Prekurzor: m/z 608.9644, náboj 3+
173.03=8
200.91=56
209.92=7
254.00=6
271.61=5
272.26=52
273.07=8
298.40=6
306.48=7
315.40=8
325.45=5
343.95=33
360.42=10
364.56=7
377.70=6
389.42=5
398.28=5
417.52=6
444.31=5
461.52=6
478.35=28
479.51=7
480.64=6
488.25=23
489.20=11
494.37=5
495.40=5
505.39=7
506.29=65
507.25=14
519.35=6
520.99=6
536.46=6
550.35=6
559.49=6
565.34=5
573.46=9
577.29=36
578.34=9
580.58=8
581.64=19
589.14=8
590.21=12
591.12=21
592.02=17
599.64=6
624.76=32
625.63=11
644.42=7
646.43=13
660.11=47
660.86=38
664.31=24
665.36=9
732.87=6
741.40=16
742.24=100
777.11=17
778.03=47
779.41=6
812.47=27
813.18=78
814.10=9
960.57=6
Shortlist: {"AEAAYASGDTASALAN[Deamidated]GRK": "70%"}
Measured neutral mass: 1823.871 Da
Interpreted peaks: 581.64 (y12 2+), 624.76 (y13 2+), 660.11 (y14 2+), 742.24 (y15 2+), 813.18 (y17 2+), 272.26 (b3), 506.29 (b5), 577.29 (b6), 664.31 (b7), 488.25 (b5-H2O), 173.03 (a2), 507.25 (b5 isotope), 578.34 (b6 isotope), 665.36 (b7 isotope)

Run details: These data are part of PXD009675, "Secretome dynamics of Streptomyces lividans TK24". Species: Streptomyces lividans TK24. The study follows how the secreted proteome of Streptomyces lividans TK24 changes with growth medium and growth phase. Cultures were grown in minimal medium, minimal medium with casamino acids, nutrient broth or phage medium. Culture supernatants were sampled in mid-log, late-log and stationary phase, with biological replicates. Experimental condition: strain: TK24; material: culture supernatant (secretome); medium: minimal medium; time: late-log exponential phase; method: in-solution digestion. The proteins were cleaved with trypsin. Dissociation method: CID. The fragment scans are low resolution (about ±0.5 m/z).